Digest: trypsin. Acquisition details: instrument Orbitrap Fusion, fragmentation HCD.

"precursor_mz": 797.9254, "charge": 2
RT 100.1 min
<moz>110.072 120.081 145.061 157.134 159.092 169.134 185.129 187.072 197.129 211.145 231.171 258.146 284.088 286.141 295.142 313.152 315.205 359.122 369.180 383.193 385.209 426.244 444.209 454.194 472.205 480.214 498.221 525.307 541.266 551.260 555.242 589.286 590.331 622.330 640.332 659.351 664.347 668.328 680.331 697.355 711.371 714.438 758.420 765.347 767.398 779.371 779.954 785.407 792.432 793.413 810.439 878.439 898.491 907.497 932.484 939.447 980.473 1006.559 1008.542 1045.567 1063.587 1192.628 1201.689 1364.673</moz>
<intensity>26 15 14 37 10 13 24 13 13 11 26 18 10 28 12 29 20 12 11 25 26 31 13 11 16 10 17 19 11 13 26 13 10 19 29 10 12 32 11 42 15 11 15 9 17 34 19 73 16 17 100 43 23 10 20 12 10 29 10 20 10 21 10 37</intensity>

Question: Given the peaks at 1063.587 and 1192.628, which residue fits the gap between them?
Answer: Observed difference: 129.041. Matching residue: glutamate (E). Residue mass: 129.043.

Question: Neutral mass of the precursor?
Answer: That works out to 1593.836 Da: (m/z − 1.00728) × 2.

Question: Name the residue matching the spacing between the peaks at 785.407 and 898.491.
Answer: Spacing 113.084 -> leucine or isoleucine (L/I), residue mass 113.084.

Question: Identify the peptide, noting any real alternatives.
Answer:
* VGLDPSQLPVGEN(deam)GIV (prob. 95%)

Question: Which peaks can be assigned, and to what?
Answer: 231.171 is y2, 286.141 is int. GLD, 295.142 is int. PSQ-H2O, 313.152 is int. PSQ, 359.122 is int. GEN(deam)G, 383.193 is int. GLDP, 385.209 is b4, 498.221 is int. PVGEN(deam), 555.242 is int. PVGEN(deam)G, 589.286 is y6, 680.331 is b7-NH3, 697.355 is b7, 767.398 is y8-H2O, 785.407 is y8, 792.432 is b8-H2O, 793.413 is b8-NH3, 810.439 is b8, 898.491 is y9, 907.497 is b9, 1006.559 is b10, 1008.542 is y10-H2O, 1045.567 is b11-H2O, 1063.587 is b11, 1192.628 is b12, 1364.673 is b14

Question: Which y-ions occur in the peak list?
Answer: y2, y6, y8 and y9.

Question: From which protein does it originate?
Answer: Methylthioribulose-1-phosphate dehydratase (APIP, Q96GX9), residues 227 to 242.

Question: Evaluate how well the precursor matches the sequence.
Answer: Calculated m/z: 797.9198; error: +7.0 ppm.

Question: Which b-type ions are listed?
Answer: b4, b7, b8, b9, b10, b11, b12 and b14.